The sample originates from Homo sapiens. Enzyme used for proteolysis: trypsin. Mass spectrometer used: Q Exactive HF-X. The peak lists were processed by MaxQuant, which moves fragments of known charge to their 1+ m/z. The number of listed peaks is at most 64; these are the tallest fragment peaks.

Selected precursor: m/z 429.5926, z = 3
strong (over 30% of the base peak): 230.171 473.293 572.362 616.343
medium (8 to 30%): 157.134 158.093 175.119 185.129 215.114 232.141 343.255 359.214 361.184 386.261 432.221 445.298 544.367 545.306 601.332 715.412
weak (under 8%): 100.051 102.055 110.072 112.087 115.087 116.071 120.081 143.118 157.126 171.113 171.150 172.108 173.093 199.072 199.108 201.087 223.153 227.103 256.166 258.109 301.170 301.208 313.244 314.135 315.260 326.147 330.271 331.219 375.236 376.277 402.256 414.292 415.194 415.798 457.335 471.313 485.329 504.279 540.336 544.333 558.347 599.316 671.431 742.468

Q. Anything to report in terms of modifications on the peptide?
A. Yes, a TMT 6/10/11-plex tag on K2.

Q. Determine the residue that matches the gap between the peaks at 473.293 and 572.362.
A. The peaks are 99.069 apart, matching valine (V) with residue mass 99.068.

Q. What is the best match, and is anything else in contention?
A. DK[TMT6plex]VVALAEGR
Confidence in the match: very strong
Alternative assignments: none

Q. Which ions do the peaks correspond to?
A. y1 175.119, y2 232.141, y3 361.184, y4 432.221, y5 545.306, y6 616.343, y7 715.412, b2 473.293, b3 572.362, b4 671.431, b5 742.468, y1-NH3 158.093, y2-NH3 215.114, y4-NH3 415.194, y6-NH3 599.316, a2 445.298, a3 544.367, int. VA-CO 143.118, int. AL-CO 157.134, int. VA 171.113, int. AE-CO 173.093, int. AL 185.129, int. AE 201.087, int. ALA 256.166, int. AEG 258.109, int. K[TMT6plex]V 457.335, immonium E 102.055, immonium R-NH3 112.087, intact tag 230.171

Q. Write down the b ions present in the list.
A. b2, b3, b4 and b5.

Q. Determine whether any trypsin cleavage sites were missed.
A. Missed cleavages: 1; C-terminal to K2.

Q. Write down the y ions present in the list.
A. y1, y2, y3, y4, y5, y6 and y7.

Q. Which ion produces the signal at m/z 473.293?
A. Assignment for m/z 473.293: b2, i.e. the first 2 residues (DK), charge 1+.